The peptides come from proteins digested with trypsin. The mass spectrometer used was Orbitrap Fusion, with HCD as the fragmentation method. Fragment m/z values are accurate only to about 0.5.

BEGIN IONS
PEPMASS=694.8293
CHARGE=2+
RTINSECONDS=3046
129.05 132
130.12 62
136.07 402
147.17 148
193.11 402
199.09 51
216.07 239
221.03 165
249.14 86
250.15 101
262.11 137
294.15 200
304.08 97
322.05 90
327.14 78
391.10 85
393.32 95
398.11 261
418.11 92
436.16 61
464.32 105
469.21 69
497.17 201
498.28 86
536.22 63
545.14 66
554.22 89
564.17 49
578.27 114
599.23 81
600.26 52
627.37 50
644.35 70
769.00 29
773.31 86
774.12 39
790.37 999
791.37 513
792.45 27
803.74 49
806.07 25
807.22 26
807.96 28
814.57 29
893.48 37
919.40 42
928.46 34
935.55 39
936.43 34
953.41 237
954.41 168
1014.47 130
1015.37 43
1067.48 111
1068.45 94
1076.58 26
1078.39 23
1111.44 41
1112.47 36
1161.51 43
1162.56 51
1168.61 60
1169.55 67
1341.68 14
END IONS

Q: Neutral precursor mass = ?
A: 1387.644 Da, the result of (m/z minus 1.00728) times 2.

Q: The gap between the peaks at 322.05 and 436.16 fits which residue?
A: The separation is 114.11, consistent with asparagine (N) at residue mass 114.04.

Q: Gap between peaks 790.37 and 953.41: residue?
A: A gap of 163.04 fits tyrosine (Y), residue mass 163.06.

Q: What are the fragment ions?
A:
790.37 → y7
791.37 → y7 isotope
136.07 → Y immonium
193.11 → a2
953.41 → y8
294.15 → y2 or a3
954.41 → y8 isotope
221.03 → b2
147.17 → y1
129.05 → y1-H2O
578.27 → y5
1067.48 → y9
464.32 → y4
304.08 → b3-H2O
393.32 → y3
1068.45 → y9 isotope
418.11 → b4-H2O
322.05 → b3
773.31 → y7-NH3
599.23 → b5
436.16 → b4
1168.61 → y10
774.12 → y7-NH3 isotope
935.55 → y8-H2O
1078.39 → b10-NH3

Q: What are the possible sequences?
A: GYTNYPDNAVFK
Assignment confidence: almost certain, 99%